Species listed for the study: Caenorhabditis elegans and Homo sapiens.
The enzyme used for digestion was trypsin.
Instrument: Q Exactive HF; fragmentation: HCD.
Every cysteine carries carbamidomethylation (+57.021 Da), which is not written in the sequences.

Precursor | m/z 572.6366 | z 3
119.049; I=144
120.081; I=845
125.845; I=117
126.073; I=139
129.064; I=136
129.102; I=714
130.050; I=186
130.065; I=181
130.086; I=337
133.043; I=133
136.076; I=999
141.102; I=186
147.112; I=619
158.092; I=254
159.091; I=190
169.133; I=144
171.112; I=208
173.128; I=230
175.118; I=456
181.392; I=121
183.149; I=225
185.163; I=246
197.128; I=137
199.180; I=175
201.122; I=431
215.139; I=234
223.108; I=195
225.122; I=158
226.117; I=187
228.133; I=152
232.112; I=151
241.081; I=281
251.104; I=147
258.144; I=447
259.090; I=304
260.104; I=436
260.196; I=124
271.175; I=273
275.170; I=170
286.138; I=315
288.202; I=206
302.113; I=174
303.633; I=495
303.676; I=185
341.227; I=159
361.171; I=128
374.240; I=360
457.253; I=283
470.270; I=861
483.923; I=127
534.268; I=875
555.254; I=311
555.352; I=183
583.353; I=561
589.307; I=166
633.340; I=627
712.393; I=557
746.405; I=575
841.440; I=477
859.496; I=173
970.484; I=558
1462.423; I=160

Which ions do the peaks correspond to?
y1 +K = 147.112; y2 +Q = 275.170; y3 +V = 374.240; y4 +C = 534.268; y5 +V = 633.340; b3 +RIA = 341.227; b4 +E = 470.270; b5 +L = 583.353; b6 +E = 712.393; b7 +E = 841.440; b8 +E = 970.484; y1-18 = 129.102; y1-17 = 130.086; y2-17 = 258.144; imm. C(cam) = 133.043

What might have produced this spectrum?
RIAELEEELVCVQK
How sure: high, 99%
Alternatives: none found

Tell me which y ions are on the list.
y1, y2, y3, y4 and y5.

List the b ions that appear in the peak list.
b3, b4, b5, b6, b7 and b8.

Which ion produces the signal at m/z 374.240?
That peak, m/z 374.240, is y3: the last 3 residues (VQK), charge 1+.